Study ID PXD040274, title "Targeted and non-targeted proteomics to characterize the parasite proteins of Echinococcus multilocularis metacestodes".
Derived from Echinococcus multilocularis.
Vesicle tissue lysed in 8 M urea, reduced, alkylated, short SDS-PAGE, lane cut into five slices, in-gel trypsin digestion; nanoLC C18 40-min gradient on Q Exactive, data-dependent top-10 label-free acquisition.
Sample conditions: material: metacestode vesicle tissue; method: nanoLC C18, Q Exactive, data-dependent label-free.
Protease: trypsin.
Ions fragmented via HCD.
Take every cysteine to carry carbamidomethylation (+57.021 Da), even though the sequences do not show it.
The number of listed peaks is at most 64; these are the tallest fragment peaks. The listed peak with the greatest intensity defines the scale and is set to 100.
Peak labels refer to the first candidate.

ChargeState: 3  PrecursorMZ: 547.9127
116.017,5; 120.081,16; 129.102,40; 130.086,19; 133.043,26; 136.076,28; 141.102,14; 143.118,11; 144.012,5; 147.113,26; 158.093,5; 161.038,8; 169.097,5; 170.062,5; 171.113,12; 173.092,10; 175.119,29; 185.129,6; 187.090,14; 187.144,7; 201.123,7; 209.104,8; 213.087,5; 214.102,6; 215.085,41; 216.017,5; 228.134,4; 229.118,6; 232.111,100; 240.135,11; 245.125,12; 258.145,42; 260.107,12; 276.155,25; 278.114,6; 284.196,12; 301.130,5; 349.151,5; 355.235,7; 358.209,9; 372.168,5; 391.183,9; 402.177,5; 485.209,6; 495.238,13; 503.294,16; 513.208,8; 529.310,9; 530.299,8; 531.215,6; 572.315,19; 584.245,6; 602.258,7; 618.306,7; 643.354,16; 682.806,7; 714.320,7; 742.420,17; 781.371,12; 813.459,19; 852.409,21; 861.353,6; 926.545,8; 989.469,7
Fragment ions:
m/z 147.113: y1
m/z 276.155: y2
m/z 391.183: y3
m/z 618.306: y5
m/z 781.371: y6
m/z 852.409: y7
m/z 989.469: y8
m/z 495.238: y8^2+
m/z 260.107: b2
m/z 861.353: b7
m/z 129.102: y1-H2O
m/z 130.086: y1-NH3
m/z 258.145: y2-H2O
m/z 187.090: y3-H2O^2+
m/z 682.806: y11-H2O^2+
m/z 133.043: a1
m/z 232.111: a2
m/z 201.123: internal VE-CO
m/z 209.104: internal HA
m/z 228.134: internal NL
m/z 229.118: internal VE
m/z 278.114: internal YN
m/z 301.130: internal YH
m/z 349.151: internal AYN
m/z 372.168: internal YHA
m/z 402.177: internal TYH
m/z 136.076: imm Y
Ranked matches:
1. CVETYHAYNLDEK	firm
PTMs: only the fixed ones | Monoisotopic mass: 1640.7141 Da | Matched intensity: 54% | Precursor neutral mass: 1640.716 Da | Stretches of unproven order: C1-V2, E3-Y5, N9-L10
Apparently also in the isolation window: AVIAVAPQTAR [z=2] - b2 171.113, y1 175.119, b3 284.196, b4 355.235, y5 572.315, y6 643.354, y7 742.420, y8 813.459, y9 926.545